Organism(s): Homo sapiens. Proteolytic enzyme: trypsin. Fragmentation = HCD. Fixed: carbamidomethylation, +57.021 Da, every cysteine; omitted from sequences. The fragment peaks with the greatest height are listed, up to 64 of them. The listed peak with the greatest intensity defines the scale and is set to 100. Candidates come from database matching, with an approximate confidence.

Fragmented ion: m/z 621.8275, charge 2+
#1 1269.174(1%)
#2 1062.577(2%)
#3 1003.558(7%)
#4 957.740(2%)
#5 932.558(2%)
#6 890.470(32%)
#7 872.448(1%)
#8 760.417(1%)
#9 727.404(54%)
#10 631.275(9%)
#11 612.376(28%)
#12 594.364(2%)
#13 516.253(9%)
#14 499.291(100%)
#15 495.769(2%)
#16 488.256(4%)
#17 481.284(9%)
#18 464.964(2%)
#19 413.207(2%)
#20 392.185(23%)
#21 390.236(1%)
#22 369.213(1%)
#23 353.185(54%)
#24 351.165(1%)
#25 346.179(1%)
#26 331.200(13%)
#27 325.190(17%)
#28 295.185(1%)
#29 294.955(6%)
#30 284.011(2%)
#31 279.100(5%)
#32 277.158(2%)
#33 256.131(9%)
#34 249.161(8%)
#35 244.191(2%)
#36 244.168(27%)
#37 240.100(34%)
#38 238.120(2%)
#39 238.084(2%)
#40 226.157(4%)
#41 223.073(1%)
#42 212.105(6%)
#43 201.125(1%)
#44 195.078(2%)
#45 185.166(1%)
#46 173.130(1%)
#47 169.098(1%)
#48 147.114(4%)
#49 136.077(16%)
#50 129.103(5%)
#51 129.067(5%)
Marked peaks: 147.114 y1 +K, 244.168 y2 +P, 331.200 y3 +S, 499.291 y5 +PA, 612.376 y6 +I, 727.404 y7 +D, 890.470 y8 +Y, 1003.558 y9 +L, 240.100 b2 +[Gln->pyro-Glu]-QQ, 353.185 b3 +L, 516.253 b4 +Y, 631.275 b5 +D, 129.103 y1-H2O, 226.157 y2-H2O, 481.284 y5-H2O, 594.364 y6-H2O, 223.073 b2-NH3, 212.105 a2, 325.190 a3, 488.256 a4, 169.098 int PA, 238.120 int PAS-H2O, 249.161 int LY-CO, 256.131 int PAS, 277.158 int LY, 279.100 int YD, 392.185 int LYD, 136.077 imm. Y
Candidates:
1. [Gln->pyro-Glu]-QQLYDIPASPK (99%)
Calculated monoisotopic mass: 1241.6292 Da | Error: +9.0 ppm | Intensity explained: 92% | Protein's organism: Homo sapiens | Measured neutral mass: 1241.640 Da